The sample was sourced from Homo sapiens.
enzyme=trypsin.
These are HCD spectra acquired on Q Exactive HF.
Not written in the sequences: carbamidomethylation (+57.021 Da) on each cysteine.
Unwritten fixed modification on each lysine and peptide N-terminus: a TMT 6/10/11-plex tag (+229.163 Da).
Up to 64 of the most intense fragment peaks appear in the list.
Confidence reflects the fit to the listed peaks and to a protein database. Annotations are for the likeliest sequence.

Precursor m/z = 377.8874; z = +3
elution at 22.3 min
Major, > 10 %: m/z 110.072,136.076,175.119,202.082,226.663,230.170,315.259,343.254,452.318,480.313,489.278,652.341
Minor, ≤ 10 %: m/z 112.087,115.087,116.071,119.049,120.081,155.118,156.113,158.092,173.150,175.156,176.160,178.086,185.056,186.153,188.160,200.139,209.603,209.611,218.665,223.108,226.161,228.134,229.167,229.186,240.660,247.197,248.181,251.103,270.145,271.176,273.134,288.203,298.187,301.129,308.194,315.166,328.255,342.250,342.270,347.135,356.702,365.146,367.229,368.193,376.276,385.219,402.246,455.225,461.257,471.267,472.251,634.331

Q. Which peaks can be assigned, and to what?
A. 175.119: y1 +R; 288.203: y2 +I; 402.246: y3 +N; 489.278: y4 +S; 652.341: y5 +Y; 343.254: b1 +L; 480.313: b2 +H; 240.660: b2++; 158.092: y1-NH3; 271.176: y2-NH3; 385.219: y3-NH3; 471.267: y4-H2O; 472.251: y4-NH3; 634.331: y5-H2O; 356.702: b4-H2O++; 315.259: a1; 452.318: a2; 200.139: internal NI-CO; 202.082: internal SN; 223.108: internal YS-CO; 228.134: internal NI; 251.103: internal YS; 273.134: internal HY-CO; 301.129: internal HY; 315.166: internal SNI; 347.135: internal YSN-H2O; 365.146: internal YSN; 110.072: Imm-H; 112.087: Imm-R-NH3; 136.076: Imm-Y; 230.170: whole tag

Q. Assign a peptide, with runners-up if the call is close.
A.
* LHYSNIR | 0.99

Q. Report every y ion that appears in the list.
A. y1, y2, y3, y4 and y5.

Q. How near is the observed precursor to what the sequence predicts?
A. The calculated value is m/z 377.8873, and the resulting error is +0.4 ppm.

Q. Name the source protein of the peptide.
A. Glutathione S-transferase A2 (GSTA2, P09210), residues 7 to 13.